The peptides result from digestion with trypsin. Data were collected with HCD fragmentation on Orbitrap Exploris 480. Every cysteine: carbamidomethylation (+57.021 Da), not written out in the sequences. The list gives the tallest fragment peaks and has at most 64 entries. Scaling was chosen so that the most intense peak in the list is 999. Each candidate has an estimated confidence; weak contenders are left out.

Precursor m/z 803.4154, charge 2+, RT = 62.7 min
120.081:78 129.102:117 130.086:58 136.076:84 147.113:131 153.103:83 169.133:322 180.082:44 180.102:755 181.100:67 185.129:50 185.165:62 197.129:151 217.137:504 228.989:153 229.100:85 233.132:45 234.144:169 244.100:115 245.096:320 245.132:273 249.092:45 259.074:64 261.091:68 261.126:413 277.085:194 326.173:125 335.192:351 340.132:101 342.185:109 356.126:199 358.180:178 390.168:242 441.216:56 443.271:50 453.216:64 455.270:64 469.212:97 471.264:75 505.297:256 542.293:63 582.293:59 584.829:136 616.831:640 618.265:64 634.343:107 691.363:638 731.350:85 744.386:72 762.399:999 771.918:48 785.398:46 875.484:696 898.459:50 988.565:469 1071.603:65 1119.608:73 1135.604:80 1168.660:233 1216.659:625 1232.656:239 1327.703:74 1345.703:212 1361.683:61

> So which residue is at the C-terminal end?
Lysine [K].

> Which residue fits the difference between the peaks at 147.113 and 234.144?
They sit 87.031 apart, and that matches serine (S) (residue mass 87.032).

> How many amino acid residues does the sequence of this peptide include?
15 amino acid residues.

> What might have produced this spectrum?
IM(+15.99)EPMLLAGEGITSK
Match probability: 99%
Not ruled out: none in contention

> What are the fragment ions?
y1 147.11
y2 234.14
y3 335.19
y5 505.30
y6 634.34
y7 691.36
y8 762.40
y9 875.48
y10 988.57
y11 1119.61
y12 1216.66
y13 1345.70
b2 261.13
b3 390.17
b5 618.27
b6 731.35
y1-H2O 129.10
y1-NH3 130.09
y8-H2O 744.39
y13-H2O 1327.70
b2-CH4SO 197.13
b3-CH4SO 326.17
b4-H2O 469.21
a2 233.13
int LA 185.13
int ML-CO 217.14
int PM 229.10
int ML 245.13
int M(+15.99)E-CO 249.09
int M(+15.99)E-H2O 259.07
int M(+15.99)E 277.09
int PML 342.19
int PMLL 455.27